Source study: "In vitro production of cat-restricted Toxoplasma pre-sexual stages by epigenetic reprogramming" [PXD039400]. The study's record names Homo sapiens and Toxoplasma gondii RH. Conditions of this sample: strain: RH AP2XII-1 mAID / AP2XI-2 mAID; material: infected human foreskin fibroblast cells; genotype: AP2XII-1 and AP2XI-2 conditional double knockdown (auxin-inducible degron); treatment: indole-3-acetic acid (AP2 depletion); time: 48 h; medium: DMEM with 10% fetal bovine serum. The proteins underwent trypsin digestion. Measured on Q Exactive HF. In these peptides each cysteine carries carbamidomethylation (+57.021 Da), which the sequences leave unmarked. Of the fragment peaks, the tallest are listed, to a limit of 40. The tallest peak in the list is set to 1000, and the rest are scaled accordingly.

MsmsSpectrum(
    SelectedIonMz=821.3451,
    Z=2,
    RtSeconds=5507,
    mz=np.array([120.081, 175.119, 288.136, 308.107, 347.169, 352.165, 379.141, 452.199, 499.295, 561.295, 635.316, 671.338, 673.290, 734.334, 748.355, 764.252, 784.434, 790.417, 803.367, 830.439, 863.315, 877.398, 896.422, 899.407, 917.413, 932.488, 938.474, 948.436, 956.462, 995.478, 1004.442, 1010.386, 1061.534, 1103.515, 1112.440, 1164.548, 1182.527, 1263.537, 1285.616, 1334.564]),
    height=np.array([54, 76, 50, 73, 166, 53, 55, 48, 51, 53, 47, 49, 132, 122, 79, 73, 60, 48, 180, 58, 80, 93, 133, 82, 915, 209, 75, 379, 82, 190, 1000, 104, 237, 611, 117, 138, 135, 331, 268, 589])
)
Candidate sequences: {"FCACVSPFGGPN[Deamidated]GDR": "95%"}
Modifications: deamidation on N12
Formula: C69H100N20O23S2
Explained intensity: 56%
Precursor neutral mass: 1640.676 Da
Stretches of unproven order: F1-C2, P7-F8, G9-N12, G13-D14
Explained peaks:
120.081 immonium F
175.119 y1
308.107 b2
347.169 y3
379.141 b3
673.290 y7
899.407 y9-18
917.413 y9
1004.442 y10
1103.515 y11
1263.537 y12
1334.564 y13